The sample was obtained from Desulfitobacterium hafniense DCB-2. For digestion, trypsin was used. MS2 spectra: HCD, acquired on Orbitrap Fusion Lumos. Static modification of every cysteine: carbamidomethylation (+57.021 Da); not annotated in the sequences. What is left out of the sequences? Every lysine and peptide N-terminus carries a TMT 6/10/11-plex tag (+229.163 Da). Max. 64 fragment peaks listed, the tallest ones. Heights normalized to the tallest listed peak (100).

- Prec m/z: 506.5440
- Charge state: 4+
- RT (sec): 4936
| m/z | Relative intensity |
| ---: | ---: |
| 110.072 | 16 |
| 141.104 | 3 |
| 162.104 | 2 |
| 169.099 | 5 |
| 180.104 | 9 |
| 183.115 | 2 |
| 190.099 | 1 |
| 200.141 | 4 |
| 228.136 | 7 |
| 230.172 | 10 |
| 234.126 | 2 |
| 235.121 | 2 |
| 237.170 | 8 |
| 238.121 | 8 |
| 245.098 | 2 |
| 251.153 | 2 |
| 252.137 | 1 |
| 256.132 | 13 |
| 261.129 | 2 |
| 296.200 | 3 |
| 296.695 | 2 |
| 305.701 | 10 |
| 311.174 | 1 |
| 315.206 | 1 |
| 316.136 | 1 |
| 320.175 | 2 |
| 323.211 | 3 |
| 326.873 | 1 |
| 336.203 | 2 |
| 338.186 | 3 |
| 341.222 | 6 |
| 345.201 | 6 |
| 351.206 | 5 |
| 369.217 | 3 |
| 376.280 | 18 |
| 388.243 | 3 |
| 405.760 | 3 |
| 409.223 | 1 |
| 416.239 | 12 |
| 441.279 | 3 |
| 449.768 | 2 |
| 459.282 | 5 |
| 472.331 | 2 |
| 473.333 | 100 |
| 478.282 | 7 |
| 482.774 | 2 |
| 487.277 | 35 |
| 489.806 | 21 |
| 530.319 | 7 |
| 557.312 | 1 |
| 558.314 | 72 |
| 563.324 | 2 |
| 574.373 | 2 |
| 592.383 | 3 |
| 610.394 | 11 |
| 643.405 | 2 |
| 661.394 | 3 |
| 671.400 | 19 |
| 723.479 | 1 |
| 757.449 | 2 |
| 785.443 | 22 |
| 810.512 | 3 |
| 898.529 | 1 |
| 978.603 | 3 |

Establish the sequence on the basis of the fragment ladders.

The precursor, m/z 506.5440 with charge state 4+, has neutral mass 2022.147 Da.

From a start of water plus a proton (19.018), the y ions read from the C-terminal end:
y1 376.280: +357.262 = K(+229.16)
y2 473.333: +97.053 = P
y3 610.394: +137.061 = H
y4 723.479: +113.085 = L/I
y5 810.512: +87.033 = S
y7 978.603: +168.091 = tentatively A + P, order unknown
From the last y ion to the intact peptide (MH+): 1044.55 = a gap, left open

The b ladder begins at 1.007 (a proton) and is read from the N-terminus:
b1 345.201: +344.194 = D with the terminal +229.16
b2 416.239: +71.038 = A
b3 487.277: +71.038 = A
b4 558.314: +71.037 = A
b5 671.400: +113.086 = L/I
b6 785.443: +114.043 = N
b7 898.529: +113.086 = L/I

The complement of y 978.603 lies 147.03 from b 898.529: M(+15.99)

Putting the steps together: DAAALNLM(+15.99)<168.091>SLHPK. This is not a full sequence. I and L are not distinguished.

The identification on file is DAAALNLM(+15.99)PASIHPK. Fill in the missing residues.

168.091: PA, 168.090 by calculation
The whole peptide comes to 2022.134 Da, against 2022.147 measured.

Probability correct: 99%
Identified fragments:
- 110.072: imm. H
- 141.104: int PA-CO
- 169.099: int PA
- 200.141: int LN-CO
- 228.136: int LN
- 230.172: intact tag
- 235.121: int HP
- 237.170: y2^2+
- 238.121: int PAS-H2O
- 245.098: int M(+15.99)P
- 251.153: int IH
- 256.132: int PAS
- 261.129: int LM(+15.99)
- 305.701: y3^2+
- 316.136: int M(+15.99)PA
- 320.175: int SIH-H2O
- 326.873: y7^3+
- 338.186: int SIH
- 341.222: int LNL
- 345.201: b1
- 369.217: int PASI
- 376.280: y1
- 388.243: a2
- 405.760: y5^2+
- 409.223: int ASIH
- 416.239: b2
- 441.279: y6^2+
- 459.282: a3
- 473.333: y2
- 487.277: b3
- 489.806: y7^2+
- 530.319: a4
- 558.314: b4
- 563.324: y8^2+
- 592.383: y3-H2O
- 610.394: y3
- 643.405: a5
- 671.400: b5
- 723.479: y4
- 757.449: a6
- 785.443: b6
- 810.512: y5
- 898.529: b7
- 978.603: y7